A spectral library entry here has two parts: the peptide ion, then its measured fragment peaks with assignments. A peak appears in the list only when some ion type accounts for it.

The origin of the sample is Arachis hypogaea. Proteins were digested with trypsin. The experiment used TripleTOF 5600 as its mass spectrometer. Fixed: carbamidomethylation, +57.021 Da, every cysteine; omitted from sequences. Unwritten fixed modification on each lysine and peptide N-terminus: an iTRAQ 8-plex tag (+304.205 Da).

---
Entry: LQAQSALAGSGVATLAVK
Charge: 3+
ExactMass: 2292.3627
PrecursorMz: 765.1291
mass: [305.211, 418.303, 451.318, 546.356, 550.376, 617.386, 621.422, 734.513, 745.455, 814.458, 832.484, 835.554, 885.506, 903.507, 906.595, 1016.601, 1087.627, 1144.678]
y: [27, 35, 100, 30, 28, 18, 44, 13, 11, 8, 10, 9, 22, 36, 14, 14, 7, 9]
assignment: ["cleaved tag", "b1", "y1", "b2", "y2", "b3", "y3", "y4", "b4", "b5-H2O", "b5", "y5", "b6-H2O", "b6", "y6", "b7", "b8", "b9"]
Match probability: 0.99